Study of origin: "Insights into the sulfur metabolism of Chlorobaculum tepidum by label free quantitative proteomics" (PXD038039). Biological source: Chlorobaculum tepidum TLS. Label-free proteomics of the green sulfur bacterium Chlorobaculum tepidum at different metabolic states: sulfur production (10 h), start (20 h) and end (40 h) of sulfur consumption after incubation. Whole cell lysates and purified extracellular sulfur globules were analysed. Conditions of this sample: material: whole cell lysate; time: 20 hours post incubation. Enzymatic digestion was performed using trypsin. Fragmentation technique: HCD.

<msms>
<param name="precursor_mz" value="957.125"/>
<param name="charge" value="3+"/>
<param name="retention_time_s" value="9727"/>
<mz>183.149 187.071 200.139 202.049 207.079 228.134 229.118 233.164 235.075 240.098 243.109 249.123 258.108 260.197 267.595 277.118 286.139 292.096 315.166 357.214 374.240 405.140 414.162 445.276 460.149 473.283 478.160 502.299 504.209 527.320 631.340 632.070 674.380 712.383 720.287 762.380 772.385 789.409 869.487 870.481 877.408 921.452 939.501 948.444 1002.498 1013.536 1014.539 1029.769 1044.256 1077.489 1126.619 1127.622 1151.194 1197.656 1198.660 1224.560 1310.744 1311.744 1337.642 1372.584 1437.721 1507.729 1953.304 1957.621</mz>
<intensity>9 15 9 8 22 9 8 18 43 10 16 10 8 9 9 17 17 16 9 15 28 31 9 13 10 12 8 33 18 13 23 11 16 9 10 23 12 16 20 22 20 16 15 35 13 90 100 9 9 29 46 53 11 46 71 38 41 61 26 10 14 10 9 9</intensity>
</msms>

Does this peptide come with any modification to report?
Yes, the following: oxidation on M1.

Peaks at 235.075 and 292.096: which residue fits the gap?
Gap: 57.021 | Match: glycine (G) | Residue mass: 57.021

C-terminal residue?
The residue is lysine (K).

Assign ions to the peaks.
260.197: y2 +LK
374.240: y3 +N
445.276: y4 +A
502.299: y5 +G
631.340: y6 +E
762.380: y7 +M
877.408: y8 +D
948.444: y9 +A
1077.489: y10 +E
1224.560: y11 +F
1337.642: y12 +L
235.075: b2 +M[Oxidation]S
292.096: b3 +G
478.160: b5 +AD
720.287: b7 +LE
357.214: y3-NH3
414.162: b5-CH4SO
460.149: b5-H2O
207.079: a2
240.098: internal-EGA-H2O
243.109: internal-GAN
258.108: internal-EGA
286.139: internal-DAV
315.166: internal-KDA

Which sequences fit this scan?
M[Oxidation]SGADLEQASLKDAVLFEADMEGANLK (firm, 99%)

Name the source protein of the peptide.
Pentapeptide repeat family protein (CT2067, Q8KAT8), residues 145 to 171.